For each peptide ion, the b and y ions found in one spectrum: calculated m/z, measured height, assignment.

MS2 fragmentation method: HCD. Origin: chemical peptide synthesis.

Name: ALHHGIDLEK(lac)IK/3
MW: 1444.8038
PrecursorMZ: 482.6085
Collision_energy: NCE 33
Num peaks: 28
147.113 55 y1+
185.128 25 b2+
230.127 6 b4++
258.638 18 b5++
260.197 47 y2+
315.180 9 b6++
322.187 38 b3+
372.693 72 b7++
429.235 5 b8++
459.246 15 b4+
460.313 92 y3+
493.756 3 b9++
516.268 70 b5+
562.819 53 y9++
589.356 100 y4+
593.814 3 b10++
629.352 18 b6+
631.349 26 y10++
687.891 3 y11++
702.440 59 y5+
744.379 68 b7+
817.467 91 y6+
857.463 12 b8+
930.551 8 y7+
986.505 11 b9+
987.572 42 y8+
1124.631 20 y9+
1186.621 2 b10+

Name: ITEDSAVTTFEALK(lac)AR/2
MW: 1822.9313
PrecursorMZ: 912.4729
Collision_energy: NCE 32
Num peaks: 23
175.119 29 y1+
215.139 21 b2+
246.156 18 y2+
446.272 18 y3+
459.209 10 b4+
546.241 4 b5+
559.356 3 y4+
617.278 16 b6+
630.393 20 y5+
683.372 1 y12++
716.346 2 b7+
759.436 16 y6+
906.504 32 y7+
1007.552 37 y8+
1108.600 100 y9+
1194.552 1 b11+
1207.668 56 y10+
1278.705 17 y11+
1365.737 15 y12+
1480.764 9 y13+
1609.807 4 y14+
1649.827 1 b15+
1710.854 2 y15+

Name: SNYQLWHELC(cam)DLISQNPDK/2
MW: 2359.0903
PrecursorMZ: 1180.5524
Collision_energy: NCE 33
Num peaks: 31
147.113 19 y1+
202.082 37 b2+
262.140 21 y2+
359.193 100 y3+
365.146 32 b3+
473.235 34 y4+
493.204 22 b4+
601.294 7 y5+
606.288 29 b5+
688.326 51 y6+
723.809 7 b11++
784.872 9 y13++
792.367 12 b6+
801.410 13 y7+
877.912 3 y14++
914.494 17 y8+
929.426 17 b7+
1029.521 6 y9+
1058.469 20 b8+
1171.553 24 b9+
1189.552 12 y10+
1302.636 17 y11+
1331.584 3 b10+
1431.678 20 y12+
1446.611 27 b11+
1559.695 19 b12+
1568.737 31 y13+
1672.779 14 b13+
1754.817 11 y14+
1759.811 5 b14+
1867.901 5 y15+

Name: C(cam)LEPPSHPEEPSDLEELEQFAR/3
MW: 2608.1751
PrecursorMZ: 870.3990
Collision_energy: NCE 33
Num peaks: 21
175.119 22 y1+
246.156 4 y2+
274.122 47 b2+
393.224 6 y3+
403.165 35 b3+
521.283 16 y4+
650.326 18 y5+
717.349 4 y12++
763.410 21 y6+
821.361 6 b7+
892.452 26 y7+
894.918 7 y15++
963.447 5 y16++
1021.495 21 y8+
1055.490 15 y18++
1104.016 100 y19++
1134.579 17 y9+
1168.537 6 y20++
1336.638 8 y11+
1433.691 24 y12+
1788.829 27 y15+

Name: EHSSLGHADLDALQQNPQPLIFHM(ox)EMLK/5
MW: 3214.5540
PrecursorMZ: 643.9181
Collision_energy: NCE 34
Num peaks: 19
147.113 20 y1+
260.197 11 y2+
267.109 20 b2+
467.704 11 b9++
581.760 40 b11++
617.278 100 b12++
637.835 27 y10++
667.315 9 y5+
673.820 7 b13++
750.391 23 y12++
804.374 16 y6+
823.415 10 y21+++
871.442 69 y14++
934.401 8 b9+
951.443 17 y7+
1064.527 11 y8+
1233.549 14 b12+
1274.664 35 y10+
1346.634 8 b13+

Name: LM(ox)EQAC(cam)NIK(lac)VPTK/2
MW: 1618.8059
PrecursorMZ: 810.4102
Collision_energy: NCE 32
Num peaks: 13
147.113 44 y1+
248.160 15 y2+
261.127 35 b2+
345.213 100 y3+
390.169 24 b3+
444.282 34 y4+
518.228 5 b4+
589.265 21 b5+
644.398 3 y5+
686.834 2 b11++
753.868 7 y12++
757.482 8 y6+
871.525 5 y7+

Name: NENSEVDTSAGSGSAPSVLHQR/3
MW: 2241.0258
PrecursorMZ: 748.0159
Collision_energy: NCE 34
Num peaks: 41
175.119 14 y1+
220.622 1 y3++
244.093 28 b2+
277.164 1 y4++
303.178 10 y2+
358.136 8 b3+
370.214 2 y6++
418.741 21 y7++
440.236 19 y3+
445.168 4 b4+
454.259 4 y8++
497.775 1 y9++
526.286 2 y10++
553.320 19 y4+
569.802 2 y11++
574.210 3 b5+
598.313 3 y12++
633.831 4 y13++
652.389 6 y5+
673.279 2 b6+
677.347 5 y14++
727.871 5 y15++
739.421 11 y6+
785.384 9 y16++
788.306 2 b7+
834.919 5 y17++
836.474 100 y7+
889.353 1 b8+
899.440 1 y18++
907.511 18 y8+
942.956 3 y19++
976.385 1 b9+
994.543 14 y9+
999.977 4 y20++
1051.564 23 y10+
1138.596 14 y11+
1195.618 33 y12+
1266.655 13 y13+
1353.687 10 y14+
1454.735 4 y15+
1569.762 6 y16+

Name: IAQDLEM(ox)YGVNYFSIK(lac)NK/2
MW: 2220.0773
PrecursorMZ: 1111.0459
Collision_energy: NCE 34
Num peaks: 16
147.113 12 y1+
185.128 19 b2+
261.156 46 y2+
313.187 8 b3+
428.214 37 b4+
461.272 100 y3+
574.356 21 y4+
661.388 45 y5+
670.341 8 b6+
808.456 24 y6+
971.520 15 y7+
1085.563 23 y8+
1136.529 5 b10+
1184.631 6 y9+
1241.652 25 y10+
1404.716 12 y11+

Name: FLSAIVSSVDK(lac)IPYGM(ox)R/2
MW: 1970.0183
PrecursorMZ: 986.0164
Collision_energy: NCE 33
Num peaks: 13
175.119 41 y1+
261.160 49 b2+
348.192 22 b3+
419.229 57 b4+
532.313 20 b5+
639.292 100 y5+
752.376 15 y6+
952.492 26 y7+
1067.519 16 y8+
1166.587 17 y9+
1253.620 13 y10+
1340.651 50 y11+
1439.720 34 y12+

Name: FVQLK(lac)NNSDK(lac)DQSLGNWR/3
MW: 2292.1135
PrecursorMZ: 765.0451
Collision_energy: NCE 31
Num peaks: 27
175.119 91 y1+
247.144 46 b2+
323.177 1 y5++
361.198 33 y2+
375.203 53 b3+
430.722 1 y7++
475.241 16 y3+
488.287 27 b4+
502.264 2 b8++
532.263 100 y4+
645.347 52 y5+
659.836 6 b10++
688.403 18 b5+
717.349 4 b11++
732.379 76 y6+
802.446 7 b6+
803.366 4 y13++
860.437 23 y7+
916.489 2 b7+
975.464 28 y8+
1003.521 5 b8+
1073.530 1 y17++
1175.580 6 y9+
1377.639 1 y11+
1433.691 2 b11+
1491.682 5 y12+
1561.749 1 b12+

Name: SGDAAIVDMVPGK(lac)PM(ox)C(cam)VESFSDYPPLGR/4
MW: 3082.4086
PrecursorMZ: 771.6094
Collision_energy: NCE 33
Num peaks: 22
175.119 13 y1+
232.140 5 y2+
260.088 8 b3+
270.169 32 y5++
331.125 4 b4+
345.224 3 y3+
402.162 28 b5+
442.277 38 y4+
515.246 21 b6+
539.330 100 y5+
614.314 8 b7+
676.645 4 y17+++
702.393 34 y6+
729.341 16 b8+
817.420 7 y7+
860.382 15 b9+
904.452 25 y8+
959.450 10 b10+
1051.521 5 y9+
1138.553 14 y10+
1267.595 5 y11+
1366.664 4 y12+

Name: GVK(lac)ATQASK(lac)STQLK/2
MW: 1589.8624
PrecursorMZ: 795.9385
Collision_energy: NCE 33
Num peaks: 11
147.113 58 y1+
157.097 15 b2+
357.213 100 b3+
489.303 16 y4+
576.335 35 y5+
776.451 20 y6+
863.483 57 y7+
934.520 60 y8+
1062.579 46 y9+
1163.627 63 y10+
1234.664 77 y11+

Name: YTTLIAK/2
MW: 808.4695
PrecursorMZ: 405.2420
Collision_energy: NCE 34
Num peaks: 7
147.113 54 y1+
218.150 100 y2+
265.118 11 b2+
331.234 54 y3+
444.318 25 y4+
545.366 44 y5+
646.413 39 y6+

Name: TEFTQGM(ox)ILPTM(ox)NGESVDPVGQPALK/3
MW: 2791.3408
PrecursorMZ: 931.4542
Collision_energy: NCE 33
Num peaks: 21
147.113 13 y1+
231.098 35 b2+
260.197 12 y2+
331.234 5 y3+
378.166 7 b3+
405.248 9 y8++
428.287 100 y4+
479.214 5 b4+
613.367 30 y6+
712.435 6 y7+
809.488 82 y8+
811.329 6 b7+
878.433 6 y17++
924.413 8 b8+
924.515 32 y9+
1023.583 9 y10+
1037.497 7 b9+
1110.615 17 y11+
1281.633 6 y24++
1296.679 3 y13+
1410.722 4 y14+